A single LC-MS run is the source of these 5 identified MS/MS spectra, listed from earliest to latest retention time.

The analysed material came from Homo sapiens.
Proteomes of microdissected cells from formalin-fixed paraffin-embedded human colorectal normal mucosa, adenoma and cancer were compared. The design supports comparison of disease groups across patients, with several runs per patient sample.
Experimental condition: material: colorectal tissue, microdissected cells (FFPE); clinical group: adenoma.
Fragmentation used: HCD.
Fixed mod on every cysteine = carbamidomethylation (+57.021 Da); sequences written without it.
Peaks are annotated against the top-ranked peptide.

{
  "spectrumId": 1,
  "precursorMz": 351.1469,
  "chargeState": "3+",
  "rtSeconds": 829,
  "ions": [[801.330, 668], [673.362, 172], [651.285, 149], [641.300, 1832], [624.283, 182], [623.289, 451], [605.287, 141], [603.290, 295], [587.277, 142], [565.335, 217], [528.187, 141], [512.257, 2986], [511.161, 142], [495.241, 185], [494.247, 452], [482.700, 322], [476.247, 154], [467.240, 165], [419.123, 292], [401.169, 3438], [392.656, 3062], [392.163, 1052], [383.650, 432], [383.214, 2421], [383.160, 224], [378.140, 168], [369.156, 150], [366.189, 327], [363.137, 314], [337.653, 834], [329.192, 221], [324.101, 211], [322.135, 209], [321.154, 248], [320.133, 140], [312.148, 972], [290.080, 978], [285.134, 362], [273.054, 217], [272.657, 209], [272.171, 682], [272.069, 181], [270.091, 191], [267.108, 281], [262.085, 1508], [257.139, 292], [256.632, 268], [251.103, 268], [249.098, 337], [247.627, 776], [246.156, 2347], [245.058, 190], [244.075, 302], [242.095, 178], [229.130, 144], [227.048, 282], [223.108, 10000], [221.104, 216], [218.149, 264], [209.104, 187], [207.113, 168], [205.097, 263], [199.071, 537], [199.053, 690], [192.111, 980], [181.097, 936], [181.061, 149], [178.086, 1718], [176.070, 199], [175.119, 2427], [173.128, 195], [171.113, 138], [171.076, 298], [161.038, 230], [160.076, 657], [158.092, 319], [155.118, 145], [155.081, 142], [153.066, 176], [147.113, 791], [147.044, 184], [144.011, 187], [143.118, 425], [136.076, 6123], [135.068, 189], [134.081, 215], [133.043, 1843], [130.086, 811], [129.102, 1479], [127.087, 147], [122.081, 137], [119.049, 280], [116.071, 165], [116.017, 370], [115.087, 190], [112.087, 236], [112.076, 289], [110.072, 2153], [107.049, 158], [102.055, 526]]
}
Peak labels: 102.06 = imm E, 110.07 = imm H, 112.09 = imm R-NH3, 133.04 = imm C(cam), 136.08 = imm Y, 158.09 = y1-NH3, 175.12 = y1, 192.11 = y3++, 209.10 = internal HA, 223.11 = a2, 229.13 = y2-NH3, 246.16 = y2, 247.63 = y4-H2O++, 249.10 = internal EH-H2O, 251.10 = b2, 256.63 = y4++, 262.09 = internal CE-CO, 267.11 = internal EH, 272.07 = internal CE-H2O, 290.08 = internal CE, 312.15 = y5-H2O++, 321.15 = y5++, 322.14 = y7+++, 324.10 = internal YC, 366.19 = y3-NH3, 383.21 = y3, 392.16 = y6-H2O++, 392.66 = y6-NH3++, 401.17 = y6++, 419.12 = internal CEE, 482.70 = y7++, 494.25 = y4-H2O, 512.26 = y4, 623.29 = y5-H2O, 641.30 = y5, 801.33 = y6
Peptide matches:
1. SYCEEHAR	0.99

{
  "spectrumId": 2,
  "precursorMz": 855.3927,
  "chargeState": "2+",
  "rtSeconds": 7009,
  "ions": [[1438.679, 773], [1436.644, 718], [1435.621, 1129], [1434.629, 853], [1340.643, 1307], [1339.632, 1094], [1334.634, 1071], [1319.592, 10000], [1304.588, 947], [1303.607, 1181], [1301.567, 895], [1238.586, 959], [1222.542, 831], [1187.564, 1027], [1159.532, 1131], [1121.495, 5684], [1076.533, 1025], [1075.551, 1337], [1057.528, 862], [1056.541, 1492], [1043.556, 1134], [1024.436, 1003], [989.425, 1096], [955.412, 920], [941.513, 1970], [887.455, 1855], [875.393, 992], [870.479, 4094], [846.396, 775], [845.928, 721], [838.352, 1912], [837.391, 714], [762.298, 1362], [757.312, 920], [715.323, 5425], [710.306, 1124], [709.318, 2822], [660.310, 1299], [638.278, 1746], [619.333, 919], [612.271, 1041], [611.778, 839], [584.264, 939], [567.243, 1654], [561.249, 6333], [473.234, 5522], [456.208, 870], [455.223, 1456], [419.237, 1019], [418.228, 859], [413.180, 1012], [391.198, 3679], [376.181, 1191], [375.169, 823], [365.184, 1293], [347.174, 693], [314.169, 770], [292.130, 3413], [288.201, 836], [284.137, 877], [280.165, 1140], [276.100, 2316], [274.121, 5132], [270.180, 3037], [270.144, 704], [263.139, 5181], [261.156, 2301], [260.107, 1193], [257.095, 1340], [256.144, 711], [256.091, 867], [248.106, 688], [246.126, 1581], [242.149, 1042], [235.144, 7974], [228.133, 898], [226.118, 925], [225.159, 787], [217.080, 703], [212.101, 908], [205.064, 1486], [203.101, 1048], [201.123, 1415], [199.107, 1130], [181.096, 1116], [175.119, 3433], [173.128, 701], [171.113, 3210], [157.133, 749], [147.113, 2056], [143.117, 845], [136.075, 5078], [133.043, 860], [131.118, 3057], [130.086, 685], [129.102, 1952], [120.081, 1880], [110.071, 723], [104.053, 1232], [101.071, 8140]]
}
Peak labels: 101.07 = imm Q, 104.05 = imm M, 129.10 = y1-H2O, 130.09 = y1-NH3, 136.08 = imm Y, 147.11 = y1, 235.14 = a2, 263.14 = b2, 347.17 = y3-H2O, 365.18 = y3, 391.20 = b3, 413.18 = internal PWE, 561.25 = y10++, 567.24 = y5, 611.78 = y11++, 638.28 = y6, 709.32 = y7, 715.32 = y13-H2O++, 838.35 = y8, 846.40 = precursor-H2O++, 1024.44 = y9, 1121.50 = y10, 1222.54 = y11, 1301.57 = y12-H2O, 1319.59 = y12
Peptide matches:
1. VYQPTPWEAASDSMK	0.99

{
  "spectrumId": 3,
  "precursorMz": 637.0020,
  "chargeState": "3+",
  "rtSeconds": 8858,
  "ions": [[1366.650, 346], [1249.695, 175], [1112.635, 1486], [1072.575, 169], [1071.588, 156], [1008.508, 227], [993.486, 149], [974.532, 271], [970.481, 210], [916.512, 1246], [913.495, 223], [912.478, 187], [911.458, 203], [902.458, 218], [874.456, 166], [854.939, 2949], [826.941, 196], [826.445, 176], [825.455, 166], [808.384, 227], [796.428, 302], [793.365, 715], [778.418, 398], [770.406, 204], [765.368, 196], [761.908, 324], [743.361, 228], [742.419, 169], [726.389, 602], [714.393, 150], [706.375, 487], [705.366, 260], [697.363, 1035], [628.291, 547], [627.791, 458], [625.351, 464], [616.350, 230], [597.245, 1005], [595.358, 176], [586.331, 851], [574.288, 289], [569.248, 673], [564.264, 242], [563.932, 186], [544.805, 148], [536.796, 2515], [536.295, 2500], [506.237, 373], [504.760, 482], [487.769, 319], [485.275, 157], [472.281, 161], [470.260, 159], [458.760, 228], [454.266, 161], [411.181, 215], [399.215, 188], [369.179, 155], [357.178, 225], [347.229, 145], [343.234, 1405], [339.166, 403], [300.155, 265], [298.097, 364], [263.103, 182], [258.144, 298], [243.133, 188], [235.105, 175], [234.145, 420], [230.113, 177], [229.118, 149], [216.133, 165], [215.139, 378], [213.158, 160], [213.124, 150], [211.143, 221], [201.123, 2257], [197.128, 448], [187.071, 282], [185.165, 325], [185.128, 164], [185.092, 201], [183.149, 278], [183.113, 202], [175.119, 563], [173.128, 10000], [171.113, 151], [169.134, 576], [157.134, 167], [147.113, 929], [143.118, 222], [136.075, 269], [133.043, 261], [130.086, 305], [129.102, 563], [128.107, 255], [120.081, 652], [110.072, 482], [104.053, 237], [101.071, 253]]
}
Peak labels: 110.07 = imm H, 120.08 = imm F, 129.10 = y1-H2O, 130.09 = y1-NH3, 133.04 = imm C(cam), 143.12 = internal LG-CO, 147.11 = y1, 169.13 = internal PV-CO, 171.11 = internal LG, 173.13 = a2, 183.11 = b2-H2O, 183.15 = internal PL-CO, 187.07 = internal GE, 197.13 = internal PV, 201.12 = b2, 211.14 = internal PL, 215.14 = internal EL-CO, 243.13 = internal EL, 258.14 = b3, 298.10 = internal CH, 300.16 = internal LGE, 343.23 = y3, 369.18 = b4-H2O, 411.18 = internal LCH, 454.27 = y4-H2O, 458.76 = y8++, 472.28 = y4, 574.29 = internal PLSFE, 616.35 = y11-H2O++, 625.35 = y11++, 705.37 = y12++, 706.38 = y6, 761.91 = y13++, 854.94 = y15++, 916.51 = y8, 993.49 = b9, 1112.64 = y10, 1249.70 = y11
Peptide matches:
1. SLGELCHPVPLSFEPVK	0.99

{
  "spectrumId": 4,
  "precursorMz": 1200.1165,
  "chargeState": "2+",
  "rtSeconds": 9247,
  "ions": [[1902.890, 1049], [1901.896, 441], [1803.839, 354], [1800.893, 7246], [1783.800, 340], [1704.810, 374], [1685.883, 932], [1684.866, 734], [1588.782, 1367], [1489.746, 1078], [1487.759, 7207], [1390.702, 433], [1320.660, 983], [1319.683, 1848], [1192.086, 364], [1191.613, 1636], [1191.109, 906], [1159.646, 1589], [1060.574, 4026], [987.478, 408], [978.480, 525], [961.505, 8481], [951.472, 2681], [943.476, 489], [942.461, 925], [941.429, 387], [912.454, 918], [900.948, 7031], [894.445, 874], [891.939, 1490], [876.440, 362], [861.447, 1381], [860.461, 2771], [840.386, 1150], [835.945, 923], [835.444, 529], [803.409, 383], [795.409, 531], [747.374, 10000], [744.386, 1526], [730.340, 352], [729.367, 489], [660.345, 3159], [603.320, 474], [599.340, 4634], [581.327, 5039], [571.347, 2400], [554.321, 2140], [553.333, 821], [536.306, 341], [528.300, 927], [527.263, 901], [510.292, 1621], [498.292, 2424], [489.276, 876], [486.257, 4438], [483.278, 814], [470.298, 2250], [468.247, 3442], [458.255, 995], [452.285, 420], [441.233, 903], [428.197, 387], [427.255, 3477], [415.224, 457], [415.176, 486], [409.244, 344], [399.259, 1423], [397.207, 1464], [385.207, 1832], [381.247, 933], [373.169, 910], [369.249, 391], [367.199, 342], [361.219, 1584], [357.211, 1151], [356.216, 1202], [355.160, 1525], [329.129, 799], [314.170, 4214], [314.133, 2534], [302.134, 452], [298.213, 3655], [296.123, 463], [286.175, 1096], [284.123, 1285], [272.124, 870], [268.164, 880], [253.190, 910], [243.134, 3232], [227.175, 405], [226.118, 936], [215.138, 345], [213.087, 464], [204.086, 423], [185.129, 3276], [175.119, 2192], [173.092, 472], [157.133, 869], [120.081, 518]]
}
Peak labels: 157.13 = a2, 173.09 = internal AT, 175.12 = y1, 185.13 = b2, 213.09 = internal PD, 215.14 = internal TL, 227.18 = internal LL, 243.13 = internal LE, 284.12 = internal EAT-H2O, 296.12 = internal TPD-H2O, 298.21 = b3, 302.13 = internal EAT, 314.13 = internal TPD, 314.17 = internal LEA, 329.13 = internal PAC, 356.22 = internal LLE, 361.22 = y3, 399.26 = a4, 409.24 = b4-H2O, 427.26 = b4, 428.20 = internal PACV, 470.30 = a5, 489.28 = y4, 498.29 = b5, 527.26 = internal PACVV, 571.35 = a6, 581.33 = b6-H2O, 599.34 = b6, 603.32 = y5, 660.35 = y6, 729.37 = y7-H2O, 744.39 = y14++, 747.37 = y7, 860.46 = y8, 891.94 = y17-H2O++, 900.95 = y17++, 942.46 = y18-H2O++, 951.47 = y18++, 961.51 = y9, 978.48 = y19-NH3++, 1060.57 = y10, 1159.65 = y11, 1191.11 = precursor-H2O++, 1191.61 = precursor-H2O++ 13C, 1319.68 = y12, 1390.70 = y13, 1487.76 = y14, 1800.89 = y17
Peptide matches:
1. ALLEATPDTPACVVTLSGNQSVR	0.99

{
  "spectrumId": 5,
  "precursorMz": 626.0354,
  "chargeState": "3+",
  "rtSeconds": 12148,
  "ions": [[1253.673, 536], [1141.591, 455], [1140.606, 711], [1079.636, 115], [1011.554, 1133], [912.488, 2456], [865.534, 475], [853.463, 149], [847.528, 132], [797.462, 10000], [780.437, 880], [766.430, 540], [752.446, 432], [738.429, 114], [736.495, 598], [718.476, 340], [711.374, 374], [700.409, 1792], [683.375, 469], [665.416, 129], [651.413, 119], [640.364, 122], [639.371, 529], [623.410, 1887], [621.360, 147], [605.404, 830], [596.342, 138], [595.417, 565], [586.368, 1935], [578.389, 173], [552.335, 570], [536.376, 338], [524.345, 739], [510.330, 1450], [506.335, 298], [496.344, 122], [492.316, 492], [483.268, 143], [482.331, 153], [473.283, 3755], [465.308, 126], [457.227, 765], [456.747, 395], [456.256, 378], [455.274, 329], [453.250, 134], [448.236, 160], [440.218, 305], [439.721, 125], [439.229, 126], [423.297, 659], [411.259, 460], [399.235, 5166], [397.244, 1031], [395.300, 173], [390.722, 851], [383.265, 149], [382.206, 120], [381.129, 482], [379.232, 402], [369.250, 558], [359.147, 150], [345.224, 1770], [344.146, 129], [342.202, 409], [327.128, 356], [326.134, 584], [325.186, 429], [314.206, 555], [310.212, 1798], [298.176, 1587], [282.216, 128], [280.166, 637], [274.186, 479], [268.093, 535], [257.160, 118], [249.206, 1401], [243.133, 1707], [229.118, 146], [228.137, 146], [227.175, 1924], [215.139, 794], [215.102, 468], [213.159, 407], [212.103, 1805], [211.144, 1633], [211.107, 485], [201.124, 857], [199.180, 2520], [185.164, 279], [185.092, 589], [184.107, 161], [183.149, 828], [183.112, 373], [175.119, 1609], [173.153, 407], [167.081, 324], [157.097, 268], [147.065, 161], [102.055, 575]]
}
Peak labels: 102.06 = imm E, 157.10 = internal SP-CO, 167.08 = internal SP-H2O, 175.12 = y1, 183.11 = internal LS-H2O, 183.15 = internal PL-CO, 184.11 = internal PN-CO, 185.09 = internal SP, 185.16 = internal LV-CO, 199.18 = a2, 201.12 = internal LS, 211.11 = internal EV-H2O, 211.14 = internal PL, 212.10 = internal PN, 213.16 = internal LV, 215.10 = internal VD, 215.14 = internal LE-CO, 227.18 = b2, 229.12 = internal EV, 243.13 = internal LE, 257.16 = y2-NH3, 274.19 = y2, 280.17 = internal LSP-H2O, 298.18 = internal LSP, 310.21 = internal PLV, 314.21 = b3, 325.19 = internal PNI, 326.13 = internal EVD-H2O, 327.13 = internal DPN, 342.20 = internal VLE, 344.15 = internal EVD, 345.22 = y3, 383.27 = a4, 390.72 = y7-NH3++, 397.24 = internal SPLV, 399.24 = y7++, 411.26 = b4, 423.30 = internal PLVL, 448.24 = y8-NH3++, 455.27 = y4-H2O, 456.26 = y4-NH3, 456.75 = y8++, 457.23 = internal LEVD, 473.28 = y4, 506.34 = b5-H2O, 524.35 = b5, 552.34 = internal PLVLE, 586.37 = y5, 595.42 = a6, 605.40 = b6-H2O, 623.41 = b6, 683.38 = y6-NH3, 700.41 = y6, 736.50 = b7, 780.44 = y7-NH3, 797.46 = y7, 847.53 = b8-H2O, 865.53 = b8, 912.49 = y8, 1011.55 = y9, 1079.64 = b10, 1140.61 = y10, 1253.67 = y11
Peptide matches:
1. LLSPLVLEVDPNIQAVR	0.99